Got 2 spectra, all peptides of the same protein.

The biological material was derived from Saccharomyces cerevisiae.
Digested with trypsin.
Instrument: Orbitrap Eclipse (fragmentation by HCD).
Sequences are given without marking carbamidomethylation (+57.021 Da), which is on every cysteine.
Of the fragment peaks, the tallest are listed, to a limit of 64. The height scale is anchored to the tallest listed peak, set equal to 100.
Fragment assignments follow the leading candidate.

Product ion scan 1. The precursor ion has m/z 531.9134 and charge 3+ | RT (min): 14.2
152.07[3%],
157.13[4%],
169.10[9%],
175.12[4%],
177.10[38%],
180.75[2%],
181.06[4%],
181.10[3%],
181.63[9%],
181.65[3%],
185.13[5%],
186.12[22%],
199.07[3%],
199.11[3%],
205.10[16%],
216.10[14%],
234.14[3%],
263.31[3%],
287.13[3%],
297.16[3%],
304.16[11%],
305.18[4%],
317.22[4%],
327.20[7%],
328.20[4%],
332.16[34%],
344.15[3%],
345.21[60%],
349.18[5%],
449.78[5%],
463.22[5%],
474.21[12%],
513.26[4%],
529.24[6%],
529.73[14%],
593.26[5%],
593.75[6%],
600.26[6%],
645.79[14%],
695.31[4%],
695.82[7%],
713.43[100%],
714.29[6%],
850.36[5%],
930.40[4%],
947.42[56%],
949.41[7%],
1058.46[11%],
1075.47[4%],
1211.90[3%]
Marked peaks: 463.22 -> y4; 600.26 -> y5 +H; 850.36 -> y7 +SY; 947.42 -> y8 +P; 474.21 -> y8(2+); 1075.47 -> y9 +Q; 645.79 -> y11(2+) +SQ; 695.31 -> y12(2+) +V; 205.10 -> b2 +GF; 304.16 -> b3 +V; 930.40 -> y8-17; 1058.46 -> y9-17; 529.24 -> y9-18(2+); 529.73 -> y9-17(2+); 593.26 -> y10-18(2+); 593.75 -> y10-17(2+); 177.10 -> a2
Likeliest peptide: GFVSQQPSYHDSNK 99%

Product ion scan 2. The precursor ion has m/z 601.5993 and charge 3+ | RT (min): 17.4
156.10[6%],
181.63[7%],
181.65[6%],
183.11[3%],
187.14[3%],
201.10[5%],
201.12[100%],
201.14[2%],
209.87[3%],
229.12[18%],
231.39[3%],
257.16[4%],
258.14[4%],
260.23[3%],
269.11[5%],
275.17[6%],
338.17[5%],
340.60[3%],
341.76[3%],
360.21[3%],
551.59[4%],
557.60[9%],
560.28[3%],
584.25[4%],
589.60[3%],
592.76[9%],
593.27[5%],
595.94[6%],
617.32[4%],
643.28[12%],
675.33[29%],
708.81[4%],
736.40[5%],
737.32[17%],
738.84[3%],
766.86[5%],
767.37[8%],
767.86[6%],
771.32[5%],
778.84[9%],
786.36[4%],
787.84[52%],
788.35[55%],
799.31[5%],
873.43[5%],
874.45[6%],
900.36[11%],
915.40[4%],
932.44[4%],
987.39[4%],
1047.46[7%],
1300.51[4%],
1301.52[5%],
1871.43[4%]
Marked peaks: 275.17 -> y2 +QK; 675.33 -> y6; 338.17 -> y6(2+); 932.44 -> y8 +QE; 1047.46 -> y9 +D; 592.76 -> y10(2+) +H; 643.28 -> y11(2+) +T; 708.81 -> y12(2+) +M; 737.32 -> y13(2+) +G; 787.84 -> y14(2+) +T; 229.12 -> b2 +DI; 257.16 -> y2-18; 258.14 -> y2-17; 786.36 -> y7-18; 915.40 -> y8-17; 584.25 -> y10-17(2+); 778.84 -> y14-18(2+); 201.12 -> a2; 788.35 -> y14(2+)+i
Likeliest peptide: DITGMTHDQEPSSEQK 99%

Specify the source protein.
Protein HBT1 (HBT1, Q07653).

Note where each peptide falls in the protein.
GFVSQQPSYHDSNK (420-433), DITGMTHDQEPSSEQK (826-841).

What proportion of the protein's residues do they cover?
30 of 1046 residues; coverage 3%.